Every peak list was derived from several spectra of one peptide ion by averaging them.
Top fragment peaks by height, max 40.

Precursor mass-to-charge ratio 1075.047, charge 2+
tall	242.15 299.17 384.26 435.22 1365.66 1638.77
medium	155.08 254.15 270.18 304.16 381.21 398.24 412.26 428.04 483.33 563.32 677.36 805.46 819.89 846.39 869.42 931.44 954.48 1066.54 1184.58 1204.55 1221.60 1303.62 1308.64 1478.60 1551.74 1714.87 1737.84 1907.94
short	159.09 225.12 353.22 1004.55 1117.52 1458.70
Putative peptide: LQGIVSWGSGC(+57.02)AQKNKPGVY (99%)
Molecular formula: C95H149N27O28S
Backbone bonds with an ion: 13 of 19
Stretches of unproven order: L1-Q2, G10-C11, A12-Q13, P17-Y20
Ions assigned: 435.22: y_4+; 563.32: y_5+; 677.36: y_6+; 805.46: y_7+; 1004.55: y_9+; 1221.60: y_11+; 1308.64: y_12+; 1365.66: y_13+; 1551.74: y_14+; 1638.77: y_15+; 819.89: y_15++; 1737.84: y_16+; 869.42: y_16++; 1907.94: y_18+; 954.48: y_18++; 242.15: b_2+; 299.17: b_3+; 412.26: b_4+; 1714.87: b_16+; 225.12: b_2-NH3+; 384.26: a_4+; 1066.54: precursor-NH3++; 155.08: int(PG); 254.15: int(PGV); 270.18: int(GIV); 398.24: int(QGIV); 159.09: immonium W

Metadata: This sample is of Escherichia coli origin. Fragmentation technique: HCD.